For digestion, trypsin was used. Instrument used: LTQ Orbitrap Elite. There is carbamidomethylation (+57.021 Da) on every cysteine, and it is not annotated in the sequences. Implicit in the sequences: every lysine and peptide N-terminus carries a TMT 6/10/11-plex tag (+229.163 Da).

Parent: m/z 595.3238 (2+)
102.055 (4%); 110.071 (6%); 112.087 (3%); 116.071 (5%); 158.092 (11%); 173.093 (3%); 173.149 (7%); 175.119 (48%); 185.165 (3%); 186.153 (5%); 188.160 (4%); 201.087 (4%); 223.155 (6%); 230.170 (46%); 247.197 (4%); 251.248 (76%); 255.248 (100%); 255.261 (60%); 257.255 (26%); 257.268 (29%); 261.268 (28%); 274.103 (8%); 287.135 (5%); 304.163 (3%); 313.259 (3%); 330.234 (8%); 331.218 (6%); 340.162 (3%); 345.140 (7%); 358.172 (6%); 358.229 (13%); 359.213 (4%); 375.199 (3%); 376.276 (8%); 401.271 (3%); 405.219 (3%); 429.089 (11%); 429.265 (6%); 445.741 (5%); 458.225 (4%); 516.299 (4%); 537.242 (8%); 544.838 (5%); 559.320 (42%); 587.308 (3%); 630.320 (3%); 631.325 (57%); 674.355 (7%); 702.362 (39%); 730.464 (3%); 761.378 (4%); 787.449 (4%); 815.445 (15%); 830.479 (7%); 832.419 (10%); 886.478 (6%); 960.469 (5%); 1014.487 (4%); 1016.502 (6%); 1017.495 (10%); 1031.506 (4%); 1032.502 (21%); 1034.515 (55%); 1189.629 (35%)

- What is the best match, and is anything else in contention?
  QASDALAER
Confidence: confident

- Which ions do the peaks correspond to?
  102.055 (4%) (immonium E); 110.071 (6%) (n/a); 112.087 (3%) (immonium R-NH3); 116.071 (5%) (n/a); 158.092 (11%) (y1-NH3); 173.093 (3%) (n/a); 173.149 (7%) (n/a); 175.119 (48%) (y1); 185.165 (3%) (n/a); 186.153 (5%) (n/a); 188.160 (4%) (n/a); 201.087 (4%) (n/a); 223.155 (6%) (n/a); 230.170 (46%) (whole tag); 247.197 (4%) (n/a); 251.248 (76%) (n/a); 255.248 (100%) (n/a); 255.261 (60%) (n/a); 257.255 (26%) (n/a); 257.268 (29%) (n/a); 261.268 (28%) (n/a); 274.103 (8%) (int ASD); 287.135 (5%) (y2-NH3); 304.163 (3%) (y2); 313.259 (3%) (n/a); 330.234 (8%) (a1); 331.218 (6%) (n/a); 340.162 (3%) (n/a); 345.140 (7%) (int ASDA); 358.172 (6%) (y3-NH3); 358.229 (13%) (b1); 359.213 (4%) (n/a); 375.199 (3%) (y3); 376.276 (8%) (n/a); 401.271 (3%) (a2); 405.219 (3%) (n/a); 429.089 (11%) (n/a); 429.265 (6%) (b2); 445.741 (5%) (n/a); 458.225 (4%) (n/a); 516.299 (4%) (b3); 537.242 (8%) (n/a); 544.838 (5%) (n/a); 559.320 (42%) (y5); 587.308 (3%) (n/a); 630.320 (3%) (n/a); 631.325 (57%) (b4); 674.355 (7%) (n/a); 702.362 (39%) (b5); 730.464 (3%) (n/a); 761.378 (4%) (y7); 787.449 (4%) (a6); 815.445 (15%) (b6); 830.479 (7%) (n/a); 832.419 (10%) (y8); 886.478 (6%) (b7); 960.469 (5%) (n/a); 1014.487 (4%) (n/a); 1016.502 (6%) (n/a); 1017.495 (10%) (n/a); 1031.506 (4%) (n/a); 1032.502 (21%) (n/a); 1034.515 (55%) (n/a); 1189.629 (35%) (n/a)